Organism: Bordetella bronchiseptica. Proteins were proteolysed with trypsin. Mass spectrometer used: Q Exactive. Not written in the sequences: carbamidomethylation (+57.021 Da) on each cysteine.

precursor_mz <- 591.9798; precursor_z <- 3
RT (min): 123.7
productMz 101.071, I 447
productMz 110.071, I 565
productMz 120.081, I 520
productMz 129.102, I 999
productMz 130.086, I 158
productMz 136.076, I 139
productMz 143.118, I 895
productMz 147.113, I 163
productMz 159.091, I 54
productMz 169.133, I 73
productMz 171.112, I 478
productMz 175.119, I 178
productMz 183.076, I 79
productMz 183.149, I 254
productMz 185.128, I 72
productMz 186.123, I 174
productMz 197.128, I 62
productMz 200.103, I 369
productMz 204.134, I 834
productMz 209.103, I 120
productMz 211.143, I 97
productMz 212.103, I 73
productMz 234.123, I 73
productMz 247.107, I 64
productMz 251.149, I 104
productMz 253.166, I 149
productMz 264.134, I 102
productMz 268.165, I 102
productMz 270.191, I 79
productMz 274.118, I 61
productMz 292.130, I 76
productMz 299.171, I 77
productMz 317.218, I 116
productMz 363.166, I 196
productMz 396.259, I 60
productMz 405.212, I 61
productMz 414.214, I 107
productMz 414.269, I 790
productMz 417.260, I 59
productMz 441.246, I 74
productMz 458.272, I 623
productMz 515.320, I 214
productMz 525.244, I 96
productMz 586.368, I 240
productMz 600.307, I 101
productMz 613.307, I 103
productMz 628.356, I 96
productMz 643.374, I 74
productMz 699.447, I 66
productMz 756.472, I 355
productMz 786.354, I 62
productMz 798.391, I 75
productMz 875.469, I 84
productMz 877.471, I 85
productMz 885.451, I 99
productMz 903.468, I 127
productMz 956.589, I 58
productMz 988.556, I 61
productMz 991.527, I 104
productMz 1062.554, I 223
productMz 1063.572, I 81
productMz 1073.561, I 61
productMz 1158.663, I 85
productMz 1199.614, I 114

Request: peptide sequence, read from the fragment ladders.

The precursor's neutral mass is 1772.918 Da, given m/z 591.9798 and charge 3+.

Here is the y series, read from the C-terminus and starting from water plus a proton (19.018):
y1 147.113: +128.095 = K
y2 204.134: +57.021 = G
y3 317.218: +113.084 = L/I
y4 414.269: +97.051 = P
y5 515.320: +101.051 = T
y6 643.374: +128.054 = Q
y8 877.471: +234.097 = a gap, perhaps A + Y, or F + S, or H + P
y9 991.527: +114.056 = N
y10 1062.554: +71.027 = A
y11 1199.614: +137.060 = H
The last y ion falls 574.31 short of MH+, which corresponds to residues not identified by this step

b series, N-terminal end first, starting from the mass of a proton (1.007):
b2 171.112: +170.105 = a gap, perhaps A + V, or G + L/I
b3 299.171: +128.059 = Q

The complement of y 1199.614 lies 276.15 from b 299.171: a gap, perhaps L/I + Y

What the steps support is (170.105 Da)Q(276.15 Da)HAN(234.097 Da)QTPLGK; they leave the rest open. Read L as L or I.

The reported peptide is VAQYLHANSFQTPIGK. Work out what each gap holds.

VA weighs 170.106, for the gap of 170.105.
YL weighs 276.147, for the gap of 276.15.
SF weighs 234.100, for the gap of 234.097.
Calculated mass 1772.921 Da; observed 1772.918 Da.

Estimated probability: 99%
Interpreted peaks: y1 at 147.113 | y2 at 204.134 | y3 at 317.218 | y4 at 414.269 | y5 at 515.320 | y6 at 643.374 | y8 at 877.471 | y9 at 991.527 | y10 at 1062.554 | y11 at 1199.614 | y11++ at 600.307 | b2 at 171.112 | b3 at 299.171 | y1-H2O at 129.102 | y1-NH3 at 130.086 | y2-H2O at 186.123 | y4-H2O at 396.259 | a2 at 143.118 | internal PI-CO at 183.149 | internal AQ at 200.103 | internal HA at 209.103 | internal PI at 211.143 | internal LH at 251.149 | internal QY-CO at 264.134 | internal PIG at 268.165 | internal QY at 292.130 | internal AQY at 363.166 | internal QYL at 405.212 | internal YLH at 414.214 | Imm-Q at 101.071 | Imm-H at 110.071 | Imm-F at 120.081 | Imm-Y at 136.076
Apparently also in the isolation window: IRFPNTSSIGIKPVSR [z=3] - y1 at 175.119 | b2 at 270.191 | b3 at 417.260 | y4 at 458.272 | y5 at 586.368 | b5 at 628.356 | y6 at 699.447 | y7 at 756.472 | b8 at 903.468 | y9 at 956.589